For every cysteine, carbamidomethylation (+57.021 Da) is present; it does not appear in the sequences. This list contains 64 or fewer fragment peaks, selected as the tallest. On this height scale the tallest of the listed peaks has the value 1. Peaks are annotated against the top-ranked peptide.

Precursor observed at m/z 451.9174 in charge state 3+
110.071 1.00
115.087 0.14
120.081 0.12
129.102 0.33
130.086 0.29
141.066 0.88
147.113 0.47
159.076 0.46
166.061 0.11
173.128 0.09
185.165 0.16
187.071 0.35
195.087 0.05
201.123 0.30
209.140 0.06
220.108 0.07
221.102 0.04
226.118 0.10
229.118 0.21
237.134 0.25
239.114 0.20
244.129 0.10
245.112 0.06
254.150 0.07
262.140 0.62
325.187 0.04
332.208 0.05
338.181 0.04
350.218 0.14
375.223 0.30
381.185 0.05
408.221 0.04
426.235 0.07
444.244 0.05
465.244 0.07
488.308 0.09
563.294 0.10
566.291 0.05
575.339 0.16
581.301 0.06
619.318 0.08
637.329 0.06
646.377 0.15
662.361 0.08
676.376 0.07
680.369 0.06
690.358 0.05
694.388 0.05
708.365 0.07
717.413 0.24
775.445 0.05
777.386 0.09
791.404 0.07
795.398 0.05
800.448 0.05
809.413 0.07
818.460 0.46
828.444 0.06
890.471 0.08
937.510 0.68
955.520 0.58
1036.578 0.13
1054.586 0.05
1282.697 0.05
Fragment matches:
147.113  y1
262.140  y2
375.223  y3
488.308  y4
575.339  y5
646.377  y6
717.413  y7
818.460  y8
955.520  y9
1054.586  y10
1282.697  y12
187.071  b2
637.329  b6
708.365  b7
129.102  y1-H2O
130.086  y1-NH3
244.129  y2-H2O
245.112  y2-NH3
800.448  y8-H2O
937.510  y9-H2O
1036.578  y10-H2O
619.318  b6-H2O
690.358  b7-H2O
159.076  a2
680.369  a7
173.128  SL-CO internal
201.123  SL internal
209.140  VH-CO internal
221.102  HT-H2O internal
229.118  DL internal
237.134  VH internal
239.114  HT internal
338.181  VHT internal
350.218  LVH internal
381.185  HTAA internal
465.244  DLVH internal
110.071  imm H
Top hit: ADLVHTAASLLDK
Conf.: confident
Modifications: none | Calculated monoisotopic mass: 1352.7300 Da | Precursor error: +0.3 ppm | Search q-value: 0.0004 | Precursor neutral mass: 1352.730 Da | Residues the ladder does not order: none

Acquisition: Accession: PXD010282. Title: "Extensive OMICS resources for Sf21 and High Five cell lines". The study's record names Spodoptera frugiperda and Trichoplusia ni. The protease here was trypsin. The peak lists were processed by MaxQuant, which moves fragments of known charge to their 1+ m/z.